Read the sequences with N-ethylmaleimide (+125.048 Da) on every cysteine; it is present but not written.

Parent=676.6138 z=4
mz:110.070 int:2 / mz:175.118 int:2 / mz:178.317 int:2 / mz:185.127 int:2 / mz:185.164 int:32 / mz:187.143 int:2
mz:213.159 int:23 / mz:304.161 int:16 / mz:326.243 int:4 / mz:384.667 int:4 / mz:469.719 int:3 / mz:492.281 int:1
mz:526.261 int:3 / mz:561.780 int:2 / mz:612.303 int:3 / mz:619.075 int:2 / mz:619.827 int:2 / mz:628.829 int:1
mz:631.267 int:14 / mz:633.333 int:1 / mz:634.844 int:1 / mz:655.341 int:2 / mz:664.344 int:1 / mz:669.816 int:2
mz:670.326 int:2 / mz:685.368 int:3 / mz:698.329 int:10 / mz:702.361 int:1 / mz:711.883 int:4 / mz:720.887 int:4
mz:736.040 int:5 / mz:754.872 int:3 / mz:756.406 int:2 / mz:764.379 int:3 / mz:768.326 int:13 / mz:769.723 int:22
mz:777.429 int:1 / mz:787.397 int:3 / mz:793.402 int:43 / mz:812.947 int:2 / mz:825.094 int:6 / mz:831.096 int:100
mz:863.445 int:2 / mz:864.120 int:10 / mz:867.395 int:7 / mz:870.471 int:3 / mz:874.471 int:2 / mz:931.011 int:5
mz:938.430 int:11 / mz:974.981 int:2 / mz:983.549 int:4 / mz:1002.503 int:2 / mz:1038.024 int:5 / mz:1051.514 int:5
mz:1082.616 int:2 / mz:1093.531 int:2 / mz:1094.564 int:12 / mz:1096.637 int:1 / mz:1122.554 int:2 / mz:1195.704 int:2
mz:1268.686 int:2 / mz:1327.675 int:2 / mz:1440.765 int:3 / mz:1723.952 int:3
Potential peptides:
  IVIATTRPETLLGDTAIAVHPDDER (99%)
PTMs: none | Chemical formula: C117H195N33O40 | Theoretical neutral mass: 2702.4239 Da | Explained intensity: 79% | Bond coverage: 20 of 24 | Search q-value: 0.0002 | Order taken from the database: P8-T10, P21-D23
Peak assignments:
175.118	y1
304.161	y2
631.267	y5
768.326	y6
384.667	y6++
867.395	y7
938.430	y8
469.719	y8++
1051.514	y9
526.261	y9++
1122.554	y10
561.780	y10++
612.303	y11++
669.816	y12++
698.329	y13++
754.872	y14++
974.981	y18++
702.361	y19+++
736.040	y20+++
769.723	y21+++
793.402	y22+++
831.096	y23+++
864.120	y24+++
213.159	b2
326.243	b3
1082.616	b10
1195.704	b11
185.164	a2
185.127	internal-IA
110.070	immonium H

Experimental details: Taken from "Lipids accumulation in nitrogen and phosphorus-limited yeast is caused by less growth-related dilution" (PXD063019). The study's record names Yarrowia lipolytica and Rhodotorula toruloides. Conditions of this sample: strain: IFO0880; material: cells; method: label-free data-dependent acquisition, Orbitrap Fusion Lumos. Proteins were subjected to digestion with trypsin. How were the ions fragmented? By HCD.